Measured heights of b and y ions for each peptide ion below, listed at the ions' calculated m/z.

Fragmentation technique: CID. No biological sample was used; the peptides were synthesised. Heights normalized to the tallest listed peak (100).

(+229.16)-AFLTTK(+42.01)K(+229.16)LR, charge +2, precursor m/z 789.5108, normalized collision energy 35
288.20 5 y2+
301.21 52 b1+
448.28 61 b2+
458.81 4 y5++
509.33 7 y6++
561.36 65 b3+
565.88 5 y7++
639.41 29 y8++
645.46 51 y3+
662.41 31 b4+
702.45 60 b8++
763.46 15 b5+
815.57 21 y4+
916.61 49 y5+
933.56 7 b6+
1017.66 100 y6+
1130.75 58 y7+
1277.81 69 y8+
1290.82 14 b7+
1403.90 49 b8+

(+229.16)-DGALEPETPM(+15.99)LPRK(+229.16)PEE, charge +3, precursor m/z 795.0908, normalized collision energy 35
345.20 11 b1+
473.26 22 b3+
586.34 22 b4+
671.37 11 y9++
715.38 100 b5+
721.90 56 y10++
731.41 22 y4+
834.95 44 y12++
941.48 78 b7+
1020.04 22 y16++
1042.53 11 b8+

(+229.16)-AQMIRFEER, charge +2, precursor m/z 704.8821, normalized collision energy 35
301.21 7 b1+
304.16 51 y2+
415.25 7 b5++
429.27 7 b2+
433.20 3 y3+
488.78 4 b6++
490.75 3 y7++
553.30 15 b7++
554.78 3 y8++
560.31 12 b3+
580.27 11 y4+
617.83 63 b8++
673.39 88 b4+
736.37 3 y5+
829.49 9 b5+
849.46 2 y6+
976.56 5 b6+
980.50 3 y7+
1105.60 100 b7+
1108.56 3 y8+
1234.65 53 b8+

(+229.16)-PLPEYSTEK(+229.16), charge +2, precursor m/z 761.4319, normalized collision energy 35
327.22 2 b1+
376.28 17 y1+
440.31 51 b2+
505.32 6 y2+
541.78 2 y7++
606.37 8 y3+
666.40 18 b4+
693.40 14 y4+
829.47 6 b5+
856.46 22 y5+
916.50 4 b6+
985.50 3 y6+
1017.55 3 b7+
1082.56 100 y7+
1146.59 11 b8+
1195.64 5 y8+

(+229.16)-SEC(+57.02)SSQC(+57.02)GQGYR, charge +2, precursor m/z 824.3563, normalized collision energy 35
317.20 21 b1+
338.18 3 y2+
395.20 13 y3+
446.24 62 b2+
521.72 5 y9++
523.26 8 y4+
580.28 41 y5+
601.74 8 y10++
606.28 39 b3+
666.26 9 y11++
693.31 42 b4+
740.31 47 y6+
780.34 57 b5+
868.37 25 y7+
908.40 80 b6+
955.41 48 y8+
1042.44 57 y9+
1068.43 52 b7+
1125.45 31 b8+
1202.47 100 y10+
1253.51 59 b9+
1310.53 32 b10+
1331.51 44 y11+
1473.59 47 b11+

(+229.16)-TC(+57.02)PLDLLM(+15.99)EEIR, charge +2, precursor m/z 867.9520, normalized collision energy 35
288.20 13 y2+
331.22 8 b1+
417.25 8 y3+
491.25 16 b2+
546.29 3 y4+
588.30 2 b3+
622.83 2 y10++
693.32 5 y5+
701.39 10 b4+
702.85 5 y11++
806.41 8 y6+
816.41 100 b5+
919.49 46 y7+
929.50 11 b6+
1034.52 5 y8+
1042.58 17 b7+
1189.62 3 b8+
1244.66 14 y10+
1318.66 5 b9+
1404.69 6 y11+
1447.70 10 b10+
1560.79 6 b11+